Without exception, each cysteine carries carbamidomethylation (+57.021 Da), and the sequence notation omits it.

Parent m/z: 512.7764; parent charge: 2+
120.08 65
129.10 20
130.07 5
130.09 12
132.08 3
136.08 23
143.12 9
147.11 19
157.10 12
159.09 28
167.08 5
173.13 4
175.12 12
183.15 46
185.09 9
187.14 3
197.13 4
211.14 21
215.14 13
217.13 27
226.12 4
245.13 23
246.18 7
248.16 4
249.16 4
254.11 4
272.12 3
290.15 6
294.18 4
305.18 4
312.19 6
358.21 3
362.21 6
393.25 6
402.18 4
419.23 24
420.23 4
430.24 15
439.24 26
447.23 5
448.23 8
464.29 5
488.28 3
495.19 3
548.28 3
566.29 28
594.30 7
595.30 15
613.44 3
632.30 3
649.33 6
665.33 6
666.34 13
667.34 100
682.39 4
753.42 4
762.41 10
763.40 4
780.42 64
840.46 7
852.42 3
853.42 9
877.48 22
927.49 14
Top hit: PSSAFAAFVK (confidence 0.98)
Modifications: none
Elemental formula: C49H73N11O13
Calculated mass: 1023.5389 Da
Protein match: Complement C3 (C3, P01024)
Taxon: Homo sapiens
Specificity: one end was not made by the enzyme
Residues the ladder does not order: F5-A6
Assigned peaks: y1 (147.11), y2 (246.18), y3 (393.25), y4 (464.29), y6 (682.39), y7 (753.42), y8 (840.46), y9 (927.49), b2 (185.09), b3 (272.12), b7 (632.30), y1-H2O (129.10), y1-NH3 (130.09), b2-H2O (167.08), b3-H2O (254.11), a2 (157.10), int. AFA (290.15), immonium F (120.08)

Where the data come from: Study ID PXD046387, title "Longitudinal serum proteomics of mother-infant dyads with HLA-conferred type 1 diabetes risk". The sample was obtained from Homo sapiens. Recorded for this sample: material: cord blood serum; clinical group: HLA-conferred type 1 diabetes risk; time: birth. Digested with trypsin. Acquired on Q Exactive HF with HCD.